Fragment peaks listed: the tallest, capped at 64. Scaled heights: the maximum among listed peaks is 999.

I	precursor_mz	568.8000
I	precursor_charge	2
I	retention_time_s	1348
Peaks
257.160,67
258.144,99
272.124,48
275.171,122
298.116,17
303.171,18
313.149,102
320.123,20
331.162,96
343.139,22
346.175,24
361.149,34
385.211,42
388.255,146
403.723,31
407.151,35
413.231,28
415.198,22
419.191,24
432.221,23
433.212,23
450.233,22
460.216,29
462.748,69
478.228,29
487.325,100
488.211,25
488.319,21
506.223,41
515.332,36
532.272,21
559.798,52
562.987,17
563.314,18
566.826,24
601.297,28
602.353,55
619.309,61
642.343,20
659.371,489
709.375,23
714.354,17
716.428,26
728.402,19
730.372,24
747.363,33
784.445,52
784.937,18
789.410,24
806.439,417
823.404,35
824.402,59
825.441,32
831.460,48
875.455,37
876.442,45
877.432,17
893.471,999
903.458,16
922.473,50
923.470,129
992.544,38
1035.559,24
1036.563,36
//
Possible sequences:
  SGVSFGDVLQK	likely
  SGVSFGDVIQK	unlikely
The sequence fits with Ile and with Leu.
Ion assignments (best match): 275.171: y2; 388.255: y3; 487.325: y4; 602.353: y5; 659.371: y6; 806.439: y7; 403.723: y7 2+; 893.471: y8; 992.544: y9; 331.162: b4; 478.228: b5; 257.160: y2-H2O; 258.144: y2-NH3; 642.343: y6-NH3; 789.410: y7-NH3; 875.455: y8-H2O; 876.442: y8-NH3; 313.149: b4-H2O; 460.216: b5-H2O; 450.233: a5; 559.798: parent-H2O 2+; 272.124: int. GDV; 320.123: int. FGD; 385.211: int. GDVL; 419.191: int. FGDV

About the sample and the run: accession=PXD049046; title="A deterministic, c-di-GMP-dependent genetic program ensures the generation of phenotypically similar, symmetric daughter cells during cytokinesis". The sample is from Myxococcus xanthus. Protease: trypsin. For these measurements the instrument was Orbitrap Exploris 480 and fragmentation was done by HCD.